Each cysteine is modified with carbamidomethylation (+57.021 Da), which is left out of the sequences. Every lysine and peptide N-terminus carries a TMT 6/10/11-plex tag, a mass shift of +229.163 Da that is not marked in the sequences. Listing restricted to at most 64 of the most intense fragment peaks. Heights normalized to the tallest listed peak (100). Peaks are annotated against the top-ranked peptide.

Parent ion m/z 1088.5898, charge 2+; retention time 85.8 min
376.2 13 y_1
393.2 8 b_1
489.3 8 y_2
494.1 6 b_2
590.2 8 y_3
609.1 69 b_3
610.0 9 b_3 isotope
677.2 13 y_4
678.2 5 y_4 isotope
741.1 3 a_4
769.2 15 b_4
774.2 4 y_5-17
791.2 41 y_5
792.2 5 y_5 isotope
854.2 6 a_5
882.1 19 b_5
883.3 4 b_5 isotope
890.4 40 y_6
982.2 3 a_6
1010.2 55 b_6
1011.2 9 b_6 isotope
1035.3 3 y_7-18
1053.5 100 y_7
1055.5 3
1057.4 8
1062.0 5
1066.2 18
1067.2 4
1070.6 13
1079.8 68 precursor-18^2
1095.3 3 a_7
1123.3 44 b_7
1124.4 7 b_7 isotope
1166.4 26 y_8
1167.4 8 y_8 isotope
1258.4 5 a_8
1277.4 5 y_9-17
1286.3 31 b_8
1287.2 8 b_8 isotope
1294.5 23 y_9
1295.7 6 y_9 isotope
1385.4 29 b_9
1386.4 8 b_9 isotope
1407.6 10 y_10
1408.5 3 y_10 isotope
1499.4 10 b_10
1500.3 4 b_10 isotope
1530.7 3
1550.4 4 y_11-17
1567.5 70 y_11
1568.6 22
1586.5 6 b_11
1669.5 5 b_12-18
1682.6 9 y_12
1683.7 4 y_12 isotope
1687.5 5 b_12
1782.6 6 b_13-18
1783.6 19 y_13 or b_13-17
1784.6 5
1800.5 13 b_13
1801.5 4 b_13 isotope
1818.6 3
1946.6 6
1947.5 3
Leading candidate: YTDCLQLYVNSTLK
Conf.: secure
PTMs: only the fixed ones; Calculated mass: 2175.1651 Da; Intensity explained: 91%; Backbone bonds with an ion: 13 of 13; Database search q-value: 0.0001; Protein: Reticulon-1 (Rtn1, Q8K0T0); Location: 679-692; Measured neutral mass: 2175.165 Da

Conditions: The specimen is from Mus musculus. Digestion of the proteins employed trypsin. Peptides were fragmented with CID. Expect fragment mass errors of up to 0.5 m/z.